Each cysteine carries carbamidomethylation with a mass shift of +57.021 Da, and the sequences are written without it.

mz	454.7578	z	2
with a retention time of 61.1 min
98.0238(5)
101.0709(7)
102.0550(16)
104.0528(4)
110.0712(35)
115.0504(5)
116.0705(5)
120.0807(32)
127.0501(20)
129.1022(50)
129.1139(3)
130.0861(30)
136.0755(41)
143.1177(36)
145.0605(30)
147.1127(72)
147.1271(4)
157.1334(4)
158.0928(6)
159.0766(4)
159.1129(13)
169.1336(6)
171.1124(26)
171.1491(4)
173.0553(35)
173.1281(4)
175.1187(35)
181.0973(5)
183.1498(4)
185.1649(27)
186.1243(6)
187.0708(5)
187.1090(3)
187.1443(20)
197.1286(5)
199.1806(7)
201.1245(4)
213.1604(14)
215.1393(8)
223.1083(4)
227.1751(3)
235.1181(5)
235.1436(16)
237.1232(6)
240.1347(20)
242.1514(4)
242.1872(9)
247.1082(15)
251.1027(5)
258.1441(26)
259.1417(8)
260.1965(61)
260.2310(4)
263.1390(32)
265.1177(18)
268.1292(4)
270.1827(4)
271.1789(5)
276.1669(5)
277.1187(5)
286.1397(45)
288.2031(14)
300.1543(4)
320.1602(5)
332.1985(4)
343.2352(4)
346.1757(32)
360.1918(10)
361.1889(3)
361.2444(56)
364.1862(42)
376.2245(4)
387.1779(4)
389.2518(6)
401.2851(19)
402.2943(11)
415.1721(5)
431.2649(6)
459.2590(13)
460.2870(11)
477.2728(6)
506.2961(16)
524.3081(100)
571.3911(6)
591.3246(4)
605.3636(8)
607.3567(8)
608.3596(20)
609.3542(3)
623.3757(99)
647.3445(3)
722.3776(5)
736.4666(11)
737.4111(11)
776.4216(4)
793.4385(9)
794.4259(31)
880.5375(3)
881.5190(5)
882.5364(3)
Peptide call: DGLVYTIK (confidence 99%)
Mods: none; Calculated mass: 907.5015 Da; Mass error: -0.5 ppm; Matched intensity: 61%; Protein: Glutathione-binding protein GsiB (dppA1b, Q1LNI5); Taxon: Cupriavidus metallidurans; Order not shown by the fragments: D1-G2
Fragment annotation: y4 (524.31), y5 (623.38), y1 (147.11), y2 (260.20), y3 (361.24), y1-H2O (129.10), b3 (286.14), internal-VYT (364.19), immonium Y (136.08), b2 (173.06), internal-VY (263.14), internal-VYT-H2O (346.18), y1-NH3 (130.09), a2 (145.06), internal-LV-CO (185.16), a3 (258.14), internal-TI-CO (187.14), internal-YT (265.12), y4-H2O (506.30), internal-VY-CO (235.14), internal-YT-H2O (247.11), internal-LV (213.16), y6 (736.47), y2-H2O (242.19), internal-TI (215.14), y5-H2O (605.36), internal-YT-CO (237.12), internal-LVYT (477.27), internal-TI-H2O (197.13), y3-H2O (343.24), internal-GLV (270.18), b3-H2O (268.13), internal-LVY (376.22)
Likely interfering peptide: LGEFAITR, 2+, precursor 453.76. Ions: b2 (171.11), y1 (175.12), y2 (276.17), b3 (300.15), y3 (389.25), y4 (460.29), y5 (607.36)

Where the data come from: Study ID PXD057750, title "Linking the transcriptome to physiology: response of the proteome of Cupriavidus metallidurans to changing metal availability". The sample material stems from Cupriavidus metallidurans CH34. Sample conditions: medium: Tris-buffered mineral salt medium with sodium gluconate. Digestion enzyme: trypsin. Mass spectrometer Orbitrap Exploris 480, fragmentation HCD.